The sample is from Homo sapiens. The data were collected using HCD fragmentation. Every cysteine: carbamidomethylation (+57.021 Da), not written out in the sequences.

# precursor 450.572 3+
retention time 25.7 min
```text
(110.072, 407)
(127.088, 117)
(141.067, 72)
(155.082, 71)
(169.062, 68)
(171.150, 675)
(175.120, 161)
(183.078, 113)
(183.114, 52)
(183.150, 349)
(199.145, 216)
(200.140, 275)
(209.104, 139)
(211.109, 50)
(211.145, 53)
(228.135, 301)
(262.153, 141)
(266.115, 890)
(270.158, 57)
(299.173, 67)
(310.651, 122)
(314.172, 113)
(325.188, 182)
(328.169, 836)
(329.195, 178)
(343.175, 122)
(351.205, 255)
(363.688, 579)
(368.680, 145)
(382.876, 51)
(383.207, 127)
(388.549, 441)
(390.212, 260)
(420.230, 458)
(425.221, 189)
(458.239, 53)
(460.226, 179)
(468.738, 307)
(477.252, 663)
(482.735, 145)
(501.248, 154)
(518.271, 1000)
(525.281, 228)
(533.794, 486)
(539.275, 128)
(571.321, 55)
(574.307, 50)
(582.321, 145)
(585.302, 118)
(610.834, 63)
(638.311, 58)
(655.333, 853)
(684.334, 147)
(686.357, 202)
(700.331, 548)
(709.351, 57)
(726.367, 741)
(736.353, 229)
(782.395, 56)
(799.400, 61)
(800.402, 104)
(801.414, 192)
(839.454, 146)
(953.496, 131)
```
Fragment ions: y1+ +R = 175.120, y2+ +S = 262.153, y3+ +Q = 390.212, y4+ +Q = 518.271, y5+ +H = 655.333, y5++ = 328.169, y6+ +A = 726.367, y6++ = 363.688, y7+ +L = 839.454, y7++ = 420.230, y8+ +N = 953.496, y8++ = 477.252, y9++ +L = 533.794, y10++ +P = 582.321, y10+++ = 388.549, y11++ +G = 610.834, y4-NH3+ = 501.248, y8-NH3++ = 468.738, y9-NH3++ = 525.281, b2-H2O+ = 169.062, b3-H2O+ = 266.115, int GP-CO = 127.088, int GP = 155.082, int PL-CO = 183.150, int LN-CO = 200.140, int AH = 209.104, int PL = 211.145, int LN = 228.135, int NLA = 299.173, int PLN = 325.188, imm H = 110.072
Match: EGPLNLAHQQSR - 99%
PTMs: none
Share of listed intensity explained: 69%
Bonds covered: 11 of 11
From protein: Nuclear receptor-binding factor 2 (NRBF2, Q96F24)
Protein positions: 5-16
Protein's organism: Homo sapiens
Stretches of unproven order: none